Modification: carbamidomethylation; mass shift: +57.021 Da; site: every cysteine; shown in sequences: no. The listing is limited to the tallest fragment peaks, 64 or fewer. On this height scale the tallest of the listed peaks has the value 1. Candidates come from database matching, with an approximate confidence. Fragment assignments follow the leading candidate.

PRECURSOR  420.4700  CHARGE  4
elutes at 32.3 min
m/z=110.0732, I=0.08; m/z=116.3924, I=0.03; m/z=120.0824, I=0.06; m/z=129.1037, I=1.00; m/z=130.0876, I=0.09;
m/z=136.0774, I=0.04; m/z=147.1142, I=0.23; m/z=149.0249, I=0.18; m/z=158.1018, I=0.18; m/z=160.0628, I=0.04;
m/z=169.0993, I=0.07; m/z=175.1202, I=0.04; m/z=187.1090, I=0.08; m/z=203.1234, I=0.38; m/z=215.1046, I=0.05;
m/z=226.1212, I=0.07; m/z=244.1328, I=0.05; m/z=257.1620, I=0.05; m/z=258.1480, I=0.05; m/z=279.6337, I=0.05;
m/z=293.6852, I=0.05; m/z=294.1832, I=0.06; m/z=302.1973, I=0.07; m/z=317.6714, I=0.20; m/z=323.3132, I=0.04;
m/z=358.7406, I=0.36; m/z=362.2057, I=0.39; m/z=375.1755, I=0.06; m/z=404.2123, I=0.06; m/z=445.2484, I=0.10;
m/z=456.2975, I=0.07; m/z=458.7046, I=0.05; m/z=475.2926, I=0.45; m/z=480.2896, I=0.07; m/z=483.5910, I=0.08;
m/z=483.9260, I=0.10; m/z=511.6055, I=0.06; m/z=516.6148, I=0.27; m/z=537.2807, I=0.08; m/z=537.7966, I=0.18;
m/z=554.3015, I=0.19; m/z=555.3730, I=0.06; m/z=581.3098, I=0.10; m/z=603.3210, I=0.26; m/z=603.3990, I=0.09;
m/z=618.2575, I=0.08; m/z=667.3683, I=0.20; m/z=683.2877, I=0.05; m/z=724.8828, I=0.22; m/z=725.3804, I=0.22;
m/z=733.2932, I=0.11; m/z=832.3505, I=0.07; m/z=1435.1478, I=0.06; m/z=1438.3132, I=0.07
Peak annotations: 147.1142: y1 +K | 362.2057: y3 +SQ | 475.2926: y4 +I | 302.1973: y5^2 +K | 358.7406: y6^2 +L | 480.2896: y8^2 +QD | 537.7966: y9^2 +D | 603.3210: y10^2 +M | 667.3683: y11^2 +K | 445.2484: y11^3 | 724.8828: y12^2 +D | 483.5910: y12^3 | 516.6148: y13^3 +V | 129.1037: y1-H2O | 130.0876: y1-NH3 | 257.1620: y2-H2O | 258.1480: y2-NH3 | 293.6852: y5-NH3^2 | 203.1234: a2 | 187.1090: internal-VD-CO | 215.1046: internal-VD | 244.1328: internal-DK | 375.1755: internal-DKM | 483.9260: y12^3 M+1 | 725.3804: y12^2 M+1
Putative peptide: MVDKMDQDLKISQK, high
Elemental formula: C70H123N19O24S2
Calculated mass: 1677.8430 Da
Cleavages seen: 11 of 13
Protein: Synaptosomal-associated protein 29 (SNAP29, O95721)
Protein positions: 94-107
Observed mass: 1677.851 Da
Stretches of unproven order: Q7-D8, S12-Q13

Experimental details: This one is from Homo sapiens. Proteins were cut into peptides with trypsin. Fragmentation mode: HCD.